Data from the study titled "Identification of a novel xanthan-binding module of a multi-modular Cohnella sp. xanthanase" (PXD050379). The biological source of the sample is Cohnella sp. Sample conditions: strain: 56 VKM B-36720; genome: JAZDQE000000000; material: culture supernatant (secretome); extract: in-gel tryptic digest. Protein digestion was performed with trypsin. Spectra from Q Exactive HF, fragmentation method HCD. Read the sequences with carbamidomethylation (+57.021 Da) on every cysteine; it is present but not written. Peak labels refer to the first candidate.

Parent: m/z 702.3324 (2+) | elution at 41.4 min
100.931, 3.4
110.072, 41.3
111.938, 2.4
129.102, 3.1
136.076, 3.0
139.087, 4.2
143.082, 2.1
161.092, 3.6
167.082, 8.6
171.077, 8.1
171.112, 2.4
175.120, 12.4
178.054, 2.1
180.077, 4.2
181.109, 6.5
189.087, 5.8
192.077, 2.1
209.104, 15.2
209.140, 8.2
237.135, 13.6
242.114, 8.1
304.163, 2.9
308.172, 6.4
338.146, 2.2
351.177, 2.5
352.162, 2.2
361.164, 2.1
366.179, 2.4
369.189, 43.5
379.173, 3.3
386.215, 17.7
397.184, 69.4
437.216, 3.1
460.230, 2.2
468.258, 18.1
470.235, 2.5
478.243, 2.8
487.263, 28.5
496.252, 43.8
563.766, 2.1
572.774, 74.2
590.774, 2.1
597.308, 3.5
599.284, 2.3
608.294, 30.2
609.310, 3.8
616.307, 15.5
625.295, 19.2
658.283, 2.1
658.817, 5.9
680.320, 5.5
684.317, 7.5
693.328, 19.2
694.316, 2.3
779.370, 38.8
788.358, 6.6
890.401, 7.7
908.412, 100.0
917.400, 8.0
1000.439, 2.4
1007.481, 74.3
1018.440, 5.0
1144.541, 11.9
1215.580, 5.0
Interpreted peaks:
175.12	y1+ +R
386.22	y3+ +PN
487.26	y4+ +T
616.31	y5+ +E
779.37	y6+ +Y
908.41	y7+ +E
1007.48	y8+ +V
1144.54	y9+ +H
572.77	y9++
1215.58	y10+ +A
608.29	y10++
658.82	y11++ +T
189.09	b2+ +ST
397.18	b4+ +AH
496.25	b5+ +V
625.30	b6+ +E
788.36	b7+ +Y
917.40	b8+ +E
1018.44	b9+ +T
369.19	y3-NH3+
470.24	y4-NH3+
599.28	y5-NH3+
890.40	y7-H2O+
563.77	y9-H2O++
171.08	b2-H2O+
242.11	b3-H2O+
379.17	b4-H2O+
478.24	b5-H2O+
1000.44	b9-H2O+
161.09	a2+
468.26	a5+
693.33	prec-H2O++
181.11	internal AH-CO
209.10	internal AH
209.14	internal HV-CO
237.14	internal HV
308.17	internal AHV
366.18	internal HVE
437.22	internal AHVE
110.07	H immonium
136.08	Y immonium
Candidate: STAHVEYETPNR [0.99]
Mods: none
Matched intensity: 91%
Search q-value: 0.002
Precursor neutral mass: 1402.650 Da
Termini: one end was not made by the enzyme
Residues whose order the peaks leave open: P10-N11